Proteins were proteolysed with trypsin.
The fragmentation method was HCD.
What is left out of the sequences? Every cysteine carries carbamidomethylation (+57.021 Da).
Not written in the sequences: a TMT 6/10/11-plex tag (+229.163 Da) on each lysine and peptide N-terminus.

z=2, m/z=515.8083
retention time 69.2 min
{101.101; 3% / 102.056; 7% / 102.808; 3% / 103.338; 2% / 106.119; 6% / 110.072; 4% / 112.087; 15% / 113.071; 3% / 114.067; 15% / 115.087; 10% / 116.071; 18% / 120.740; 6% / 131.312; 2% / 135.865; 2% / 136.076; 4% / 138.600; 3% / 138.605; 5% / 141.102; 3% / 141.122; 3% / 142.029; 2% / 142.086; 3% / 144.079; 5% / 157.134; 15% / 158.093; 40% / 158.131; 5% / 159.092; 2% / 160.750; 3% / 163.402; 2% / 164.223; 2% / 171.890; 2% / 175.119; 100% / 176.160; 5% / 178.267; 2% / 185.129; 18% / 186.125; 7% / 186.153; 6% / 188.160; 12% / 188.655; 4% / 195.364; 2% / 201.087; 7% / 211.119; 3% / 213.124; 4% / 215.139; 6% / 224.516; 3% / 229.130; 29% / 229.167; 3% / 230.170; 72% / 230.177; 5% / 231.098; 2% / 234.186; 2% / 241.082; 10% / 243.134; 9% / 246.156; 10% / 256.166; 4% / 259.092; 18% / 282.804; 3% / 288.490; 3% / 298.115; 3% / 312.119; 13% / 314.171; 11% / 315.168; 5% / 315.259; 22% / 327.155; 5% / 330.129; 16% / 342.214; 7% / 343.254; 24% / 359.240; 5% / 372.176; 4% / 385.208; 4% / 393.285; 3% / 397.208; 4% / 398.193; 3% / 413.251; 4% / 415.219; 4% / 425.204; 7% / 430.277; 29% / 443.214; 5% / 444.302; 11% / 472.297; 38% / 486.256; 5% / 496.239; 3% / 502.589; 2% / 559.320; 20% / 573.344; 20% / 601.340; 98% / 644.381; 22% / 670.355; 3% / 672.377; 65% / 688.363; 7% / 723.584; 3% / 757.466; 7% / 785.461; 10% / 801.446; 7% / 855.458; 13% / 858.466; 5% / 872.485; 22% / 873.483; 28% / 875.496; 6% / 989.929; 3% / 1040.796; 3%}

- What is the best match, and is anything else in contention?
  {"LEEALAR": "confident, 99%"}

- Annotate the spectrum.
  y1 at 175.12, b3 at 601.34, cleaved tag at 230.17, b4 at 672.38, y1-NH3 at 158.09, b2 at 472.30, y2-NH3 at 229.13, y4 at 430.28, b1 at 343.25, a1 at 315.26, a4 at 644.38, y5 at 559.32, a3 at 573.34, internal-AL at 185.13, internal-EE at 259.09, internal-EEA at 330.13, imm. R-NH3 at 112.09, internal-AL-CO at 157.13, internal-EEA-H2O at 312.12, a2 at 444.30, internal-EAL at 314.17, y2 at 246.16, b5 at 785.46, internal-EE-H2O at 241.08, y6 at 688.36, imm. E at 102.06, y3-NH3 at 342.21, a5 at 757.47, internal-EA at 201.09, internal-EEAL at 443.21, y3 at 359.24, y4-NH3 at 413.25, internal-ALA at 256.17, internal-EALA at 385.21, y6-H2O at 670.36, internal-EE-CO at 231.10

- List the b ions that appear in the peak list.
  b1, b2, b3, b4 and b5.

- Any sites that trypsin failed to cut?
  Zero missed sites.

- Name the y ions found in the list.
  y1, y2, y3, y4, y5 and y6.